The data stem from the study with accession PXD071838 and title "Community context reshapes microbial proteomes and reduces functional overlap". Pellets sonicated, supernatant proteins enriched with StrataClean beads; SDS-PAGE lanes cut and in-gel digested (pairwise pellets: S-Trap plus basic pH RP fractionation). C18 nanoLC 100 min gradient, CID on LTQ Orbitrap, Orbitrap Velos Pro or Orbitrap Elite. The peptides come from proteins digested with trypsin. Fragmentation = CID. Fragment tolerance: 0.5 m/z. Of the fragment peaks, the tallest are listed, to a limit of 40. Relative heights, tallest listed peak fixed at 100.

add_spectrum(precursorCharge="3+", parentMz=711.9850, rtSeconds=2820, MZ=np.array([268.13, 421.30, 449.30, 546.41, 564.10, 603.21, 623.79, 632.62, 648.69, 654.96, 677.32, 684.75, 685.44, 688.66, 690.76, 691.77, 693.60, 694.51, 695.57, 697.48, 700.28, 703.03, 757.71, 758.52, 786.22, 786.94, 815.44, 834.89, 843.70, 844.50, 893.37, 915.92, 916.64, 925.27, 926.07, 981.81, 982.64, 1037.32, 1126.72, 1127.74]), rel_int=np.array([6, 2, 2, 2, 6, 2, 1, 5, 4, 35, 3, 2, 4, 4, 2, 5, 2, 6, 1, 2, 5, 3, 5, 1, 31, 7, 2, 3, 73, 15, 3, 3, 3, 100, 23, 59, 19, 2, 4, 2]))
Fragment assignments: [(632.62, "y(11)++"), (757.71, "y(13)++"), (786.22, "y(14)++"), (843.70, "y(15)++"), (925.27, "y(16)++"), (981.81, "y(17)++"), (654.96, "y(17)+++"), (915.92, "y(16)-H2O++"), (268.13, "b(3)-H2O")]
Sequence: ATLYDGSYHPVDSSEM[+15.9949]AFK
Probability: 99%
Modified residues: oxidation on M16 | Theoretical neutral mass: 2132.9361 Da | Precursor mass error: -1.4 ppm | Share of listed intensity explained: 69% | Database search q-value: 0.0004